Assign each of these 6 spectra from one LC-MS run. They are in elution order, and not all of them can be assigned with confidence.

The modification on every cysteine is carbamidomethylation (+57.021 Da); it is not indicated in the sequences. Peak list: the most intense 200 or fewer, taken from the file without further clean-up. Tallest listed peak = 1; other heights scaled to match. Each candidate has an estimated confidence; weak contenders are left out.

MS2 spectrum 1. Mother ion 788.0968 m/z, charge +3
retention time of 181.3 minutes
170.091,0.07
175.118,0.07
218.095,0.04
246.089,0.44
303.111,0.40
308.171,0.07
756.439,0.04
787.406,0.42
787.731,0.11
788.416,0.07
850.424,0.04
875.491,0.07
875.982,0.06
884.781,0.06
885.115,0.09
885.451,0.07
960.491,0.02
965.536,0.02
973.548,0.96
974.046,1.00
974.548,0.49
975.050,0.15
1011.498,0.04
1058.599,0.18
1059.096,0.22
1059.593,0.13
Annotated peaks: 175.118 [y(1)]; 875.491 [y(15)^2]; 973.548 [y(17)^2]; 1058.599 [y(19)^2]; 246.089 [b(2)]; 303.111 [b(3)]; 218.095 [a(2)]; 974.046 [y(17)^2 iso1]; 974.548 [y(17)^2 iso2]; 975.050 [y(17)^2 iso3]; 1059.096 [y(19)^2 iso1]; 1059.593 [y(19)^2 iso2]
First choice: NMGLPVSQLIVATNRNDILHR via the M+1 peak (fair, 80%); else NMGLPISQLVVATNRNDILHR via the M+1 peak (speculative, 10%)
The evidence is split between these peptides.

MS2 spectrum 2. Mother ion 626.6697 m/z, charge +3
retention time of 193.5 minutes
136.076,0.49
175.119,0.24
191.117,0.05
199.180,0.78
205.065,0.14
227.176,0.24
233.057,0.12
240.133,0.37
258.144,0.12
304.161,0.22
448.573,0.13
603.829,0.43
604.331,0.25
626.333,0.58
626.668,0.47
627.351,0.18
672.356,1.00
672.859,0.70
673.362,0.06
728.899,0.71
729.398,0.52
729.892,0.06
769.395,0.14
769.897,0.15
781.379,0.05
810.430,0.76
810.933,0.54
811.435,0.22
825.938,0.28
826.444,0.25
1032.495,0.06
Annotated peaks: 175.119 [y(1)]; 304.161 [y(2)]; 603.829 [y(9)^2]; 672.356 [y(10)^2]; 728.899 [y(11)^2]; 810.430 [y(12)^2]; 258.144 [b(3)]; 240.133 [b(3)-H2O]; 626.333 [precursor^3]; 136.076 [immonium Y]; 604.331 [y(9)^2 iso1]; 626.668 [precursor^3 iso1]; 672.859 [y(10)^2 iso1]; 673.362 [y(10)^2 iso2]; 729.398 [y(11)^2 iso1]; 810.933 [y(12)^2 iso1]; 811.435 [y(12)^2 iso2]
First choice: GSLYLHYIVERLEER via the M+1 peak (good, 90%)
Molecular formula: C85H133N23O25
Theoretical neutral mass: 1875.9843 Da
From protein: Membrane-bound lytic murein transglycosylase D (mltD, Q88FF2)
Protein's organism: Pseudomonas putida

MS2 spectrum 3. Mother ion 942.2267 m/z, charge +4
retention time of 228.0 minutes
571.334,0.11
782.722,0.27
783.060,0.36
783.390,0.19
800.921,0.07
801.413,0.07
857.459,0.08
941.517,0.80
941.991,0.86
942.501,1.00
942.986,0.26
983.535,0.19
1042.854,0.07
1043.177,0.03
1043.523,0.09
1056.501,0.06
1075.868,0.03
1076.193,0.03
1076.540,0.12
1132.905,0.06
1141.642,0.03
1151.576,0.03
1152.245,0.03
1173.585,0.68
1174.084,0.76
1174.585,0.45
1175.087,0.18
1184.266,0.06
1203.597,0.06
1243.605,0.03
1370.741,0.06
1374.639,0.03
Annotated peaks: 1141.642 [y(10)]; 571.334 [y(10)^2]; 800.921 [y(14)^2]; 857.459 [y(15)^2]; 1043.523 [y(18)^2]; 1173.585 [y(20)^2]; 782.722 [y(20)^3]; 1042.854 [y(28)^3]; 1075.868 [y(29)^3]; 1151.576 [y(32)^3]; 783.060 [y(20)^3 iso1]; 783.390 [y(20)^3 iso2]; 1076.193 [y(29)^3 iso1]; 1174.084 [y(20)^2 iso1]; 1174.585 [y(20)^2 iso2]; 1175.087 [y(20)^2 iso3]
First choice: GTGPGGLVLAGHSDTVPYDEQLWASDPLKLIETDGR via the M+1 peak (tentative, 60%)

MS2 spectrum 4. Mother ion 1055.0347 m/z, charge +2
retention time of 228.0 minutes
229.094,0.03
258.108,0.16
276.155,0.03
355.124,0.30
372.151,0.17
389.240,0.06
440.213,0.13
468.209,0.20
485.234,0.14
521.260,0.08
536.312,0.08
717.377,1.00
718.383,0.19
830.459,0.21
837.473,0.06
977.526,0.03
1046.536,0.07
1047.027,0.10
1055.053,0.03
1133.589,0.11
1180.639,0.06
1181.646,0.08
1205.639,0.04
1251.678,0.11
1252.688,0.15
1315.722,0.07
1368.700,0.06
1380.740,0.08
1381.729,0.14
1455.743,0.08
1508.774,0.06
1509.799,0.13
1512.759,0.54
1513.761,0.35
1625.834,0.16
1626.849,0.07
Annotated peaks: 276.155 [y(2)]; 389.240 [y(3)]; 536.312 [y(4)]; 837.473 [y(7)]; 1180.639 [y(10)]; 1251.678 [y(11)]; 1380.740 [y(12)]; 1508.774 [y(13)]; 229.094 [b(2)]; 1181.646 [y(10) iso1]; 1252.688 [y(11) iso1]
First choice: NNGGGSLQEATELTSLFIEK via the M+1 peak (good, 85%)
Molecular formula: C90H146N24O34
Theoretical neutral mass: 2107.0433 Da
From protein: Tail-specific protease prc (prc, Q88M55)
Protein's organism: Pseudomonas putida

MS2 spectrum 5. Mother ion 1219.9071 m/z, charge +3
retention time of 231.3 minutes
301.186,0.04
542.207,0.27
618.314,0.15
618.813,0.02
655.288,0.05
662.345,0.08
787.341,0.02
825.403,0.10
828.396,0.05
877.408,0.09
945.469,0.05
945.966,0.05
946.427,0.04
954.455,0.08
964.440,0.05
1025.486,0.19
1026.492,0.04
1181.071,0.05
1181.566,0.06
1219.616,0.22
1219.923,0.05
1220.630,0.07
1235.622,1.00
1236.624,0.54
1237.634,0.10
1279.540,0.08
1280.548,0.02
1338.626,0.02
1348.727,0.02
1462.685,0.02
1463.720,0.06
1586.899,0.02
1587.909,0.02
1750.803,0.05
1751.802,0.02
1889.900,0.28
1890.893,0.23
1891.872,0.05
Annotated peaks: 662.345 [y(7)]; 825.403 [y(8)]; 954.455 [y(9)]; 1025.486 [y(10)]; 1235.622 [y(12)]; 618.314 [y(12)^2]; 1348.727 [y(13)]; 1463.720 [y(14)]; 1889.900 [y(18)]; 945.469 [y(18)^2]; 1181.071 [y(22)^2]; 877.408 [b(7)]; 964.440 [b(8)]; 946.427 [b(8)-H2O]; 542.207 [int PAEED]; 655.288 [int PAEEDI]; 618.813 [y(12)^2 iso1]; 945.966 [y(18)^2 iso1]; 1026.492 [y(10) iso1]; 1181.566 [y(22)^2 iso1]; 1236.624 [y(12) iso1]; 1237.634 [y(12) iso2]; 1890.893 [y(18) iso1]
First choice: LGDEYLWSPSM(+15.99)PCTLPAEEDIPIAEYGSSNIGK via the M+2 peak (good, 90%)
Molecular formula: C161H243N37O56S2
Theoretical neutral mass: 3654.6746 Da
From protein: Glutamate--cysteine ligase (gshA, Q88R90)
Protein's organism: Pseudomonas putida

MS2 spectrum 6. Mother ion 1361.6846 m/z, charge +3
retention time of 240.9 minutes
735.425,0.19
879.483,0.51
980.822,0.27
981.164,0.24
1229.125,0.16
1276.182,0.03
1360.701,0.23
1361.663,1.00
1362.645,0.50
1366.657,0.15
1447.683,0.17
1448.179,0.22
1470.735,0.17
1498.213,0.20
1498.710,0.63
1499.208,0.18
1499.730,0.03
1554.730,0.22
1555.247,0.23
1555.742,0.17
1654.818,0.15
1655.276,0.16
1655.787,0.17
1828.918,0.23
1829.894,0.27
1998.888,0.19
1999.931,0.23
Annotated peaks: 735.425 [y(6)]; 879.483 [y(8)]; 1828.918 [y(17)]; 1229.125 [y(23)^2]; 1447.683 [y(26)^2]; 1498.213 [y(27)^2]; 1654.818 [y(30)^2]; 1448.179 [y(26)^2 iso1]; 1498.710 [y(27)^2 iso1]; 1499.208 [y(27)^2 iso2]
First choice: LISATDTASLITYCNPEFAAISGYSEAELIGSPHNLVR via the M+2 peak (tentative, 60%)

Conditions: organism=Pseudomonas putida KT2440. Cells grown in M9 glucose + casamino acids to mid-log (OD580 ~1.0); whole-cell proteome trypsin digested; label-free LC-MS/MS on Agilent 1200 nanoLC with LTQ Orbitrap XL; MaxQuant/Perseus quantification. Conditions of this sample: strain: PaW85 (KT2440 isogenic); material: whole cells; genotype: wild type; medium: M9 glucose + casamino acids; time: mid-log phase. Peptides were produced with trypsin as the protease. Source instrument: LTQ Orbitrap XL.